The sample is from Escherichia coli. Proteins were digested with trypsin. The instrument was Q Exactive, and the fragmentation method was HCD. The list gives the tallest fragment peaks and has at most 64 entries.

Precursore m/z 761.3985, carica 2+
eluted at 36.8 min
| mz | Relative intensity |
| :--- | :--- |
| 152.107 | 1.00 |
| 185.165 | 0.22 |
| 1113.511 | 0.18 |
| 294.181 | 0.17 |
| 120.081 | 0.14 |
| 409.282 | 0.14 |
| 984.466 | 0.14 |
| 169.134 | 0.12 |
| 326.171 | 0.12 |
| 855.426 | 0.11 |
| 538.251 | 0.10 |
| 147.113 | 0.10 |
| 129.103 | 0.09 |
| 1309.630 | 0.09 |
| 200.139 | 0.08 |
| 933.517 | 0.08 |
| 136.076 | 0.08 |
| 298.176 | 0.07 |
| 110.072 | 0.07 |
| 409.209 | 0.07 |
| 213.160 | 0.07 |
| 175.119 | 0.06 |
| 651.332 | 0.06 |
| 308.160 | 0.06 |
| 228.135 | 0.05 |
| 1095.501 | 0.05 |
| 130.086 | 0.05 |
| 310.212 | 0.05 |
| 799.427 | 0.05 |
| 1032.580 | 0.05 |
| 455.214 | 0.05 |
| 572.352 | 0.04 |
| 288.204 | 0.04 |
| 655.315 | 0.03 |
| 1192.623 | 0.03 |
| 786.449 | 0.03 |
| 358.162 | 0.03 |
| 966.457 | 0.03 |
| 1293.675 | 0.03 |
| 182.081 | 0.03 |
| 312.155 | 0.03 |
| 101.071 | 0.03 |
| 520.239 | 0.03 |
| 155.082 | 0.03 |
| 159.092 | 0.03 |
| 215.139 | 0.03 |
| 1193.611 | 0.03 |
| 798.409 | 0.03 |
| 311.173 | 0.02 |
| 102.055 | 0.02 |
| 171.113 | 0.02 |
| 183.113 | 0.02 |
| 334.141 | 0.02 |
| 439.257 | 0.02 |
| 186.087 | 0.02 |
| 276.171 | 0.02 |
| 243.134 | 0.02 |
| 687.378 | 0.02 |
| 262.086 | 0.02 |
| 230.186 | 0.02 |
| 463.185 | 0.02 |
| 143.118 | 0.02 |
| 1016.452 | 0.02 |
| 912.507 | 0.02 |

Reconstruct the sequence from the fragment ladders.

Precursor m/z 761.3985 at 2+ works out to 1520.782 Da neutral mass.

Take water plus a proton (19.018) as the start and read the y series from the C-terminus:
y1 147.113: +128.095 = K
y2 294.181: +147.068 = F
y3 409.209: +115.028 = D
y4 538.251: +129.042 = E
y5 651.332: +113.081 = L/I
y6 798.409: +147.077 = F
y7 855.426: +57.017 = G
y8 984.466: +129.040 = E
y9 1113.511: +129.045 = E
y? 1309.630: +196.119 = a gap that may be P + V (this step gives no order)
Remaining mass between the last y ion and MH+: 212.16 = a gap that may be L/I + V (this step gives no order)

Series: b; read from: N-terminus; start: a proton (1.007):
b2 213.160: +212.153 = a gap that may be L/I + V (this step gives no order)
b? 409.282: +196.122 = a gap that may be P + V (this step gives no order)

The steps fix (212.153 Da)(196.122 Da)EEGFLEDFK, where a mass stands for residues that they leave open. Mass does not tell L from I, so L stands for either.

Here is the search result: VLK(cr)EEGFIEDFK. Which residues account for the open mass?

- VL: calculated 212.152, observed 212.153
- K(cr): calculated 196.121, observed 196.122
The peptide's calculated mass is 1520.776 Da.

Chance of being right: 90%
What each peak is:
m/z 102.06: imm(E)
m/z 120.08: imm(F)
m/z 129.10: y1-18
m/z 130.09: y1-17
m/z 147.11: y1
m/z 185.17: a2
m/z 213.16: b2
m/z 276.17: y2-18
m/z 294.18: y2
m/z 334.14: internal EGF
m/z 358.16: internal IED
m/z 409.21: y3
m/z 409.28: b3
m/z 439.26: internal LK(cr)E
m/z 455.21: internal K(cr)EE
m/z 463.19: internal EEGF
m/z 520.24: y4-18
m/z 538.25: y4
m/z 651.33: y5
m/z 655.32: y10^2
m/z 798.41: y6
m/z 855.43: y7
m/z 966.46: y8-18
m/z 984.47: y8
m/z 1095.50: y9-18
m/z 1113.51: y9
m/z 1309.63: y10